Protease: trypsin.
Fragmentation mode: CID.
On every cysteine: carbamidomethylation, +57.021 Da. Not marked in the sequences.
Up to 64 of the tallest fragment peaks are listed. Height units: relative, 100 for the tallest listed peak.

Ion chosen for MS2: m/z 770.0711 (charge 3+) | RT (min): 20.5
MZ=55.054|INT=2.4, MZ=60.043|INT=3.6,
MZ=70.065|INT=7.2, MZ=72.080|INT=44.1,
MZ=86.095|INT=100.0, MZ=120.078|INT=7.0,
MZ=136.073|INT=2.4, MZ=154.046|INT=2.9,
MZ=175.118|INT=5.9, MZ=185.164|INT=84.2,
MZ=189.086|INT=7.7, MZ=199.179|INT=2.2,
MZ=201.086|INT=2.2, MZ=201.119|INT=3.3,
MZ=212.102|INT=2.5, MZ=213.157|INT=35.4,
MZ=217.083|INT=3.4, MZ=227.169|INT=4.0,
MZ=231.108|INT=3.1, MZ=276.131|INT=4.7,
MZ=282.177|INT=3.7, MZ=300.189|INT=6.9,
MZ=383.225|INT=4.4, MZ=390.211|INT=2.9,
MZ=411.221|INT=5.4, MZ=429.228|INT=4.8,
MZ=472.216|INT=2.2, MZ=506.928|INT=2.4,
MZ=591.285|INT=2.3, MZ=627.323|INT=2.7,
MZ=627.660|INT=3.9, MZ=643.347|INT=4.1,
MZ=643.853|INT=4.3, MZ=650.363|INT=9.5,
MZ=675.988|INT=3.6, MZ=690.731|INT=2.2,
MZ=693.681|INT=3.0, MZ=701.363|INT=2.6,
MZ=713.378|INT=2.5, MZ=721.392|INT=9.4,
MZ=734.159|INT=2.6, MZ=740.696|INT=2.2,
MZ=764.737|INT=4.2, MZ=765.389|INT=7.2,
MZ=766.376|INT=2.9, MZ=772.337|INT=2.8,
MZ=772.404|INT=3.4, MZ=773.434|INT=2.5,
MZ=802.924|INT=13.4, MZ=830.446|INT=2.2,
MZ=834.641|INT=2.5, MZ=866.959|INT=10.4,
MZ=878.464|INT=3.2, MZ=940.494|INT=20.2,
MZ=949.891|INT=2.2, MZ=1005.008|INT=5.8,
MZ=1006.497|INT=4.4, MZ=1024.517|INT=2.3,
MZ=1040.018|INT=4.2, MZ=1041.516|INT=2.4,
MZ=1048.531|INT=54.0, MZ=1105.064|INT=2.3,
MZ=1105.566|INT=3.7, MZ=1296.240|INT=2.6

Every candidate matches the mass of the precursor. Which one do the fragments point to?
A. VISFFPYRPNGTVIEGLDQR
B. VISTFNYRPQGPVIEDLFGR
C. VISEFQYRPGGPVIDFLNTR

The answer is C, VISEFQYRPGGPVIDFLNTR.

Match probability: 99%
Peak annotations:
mz,ion
175.118,y1
390.211,y3
650.363,y5
765.389,y6
878.464,y7
643.347,y12++
721.392,y13++
802.924,y14++
866.959,y15++
940.494,y16++
1005.008,y17++
1048.531,y18++
1105.064,y19++
213.157,b2
300.189,b3
429.228,b4
772.404,b14++
1040.018,y18-NH3++
282.177,b3-H2O
411.221,b4-H2O
1006.497,b8-NH3
185.164,a2
212.102,internal-PGG
276.131,internal-FQ
60.043,immonium S
70.065,immonium P
72.080,immonium V
86.095,immonium L/I
120.078,immonium F
136.073,immonium Y
643.853,y12++ isotope
1105.566,y19++ isotope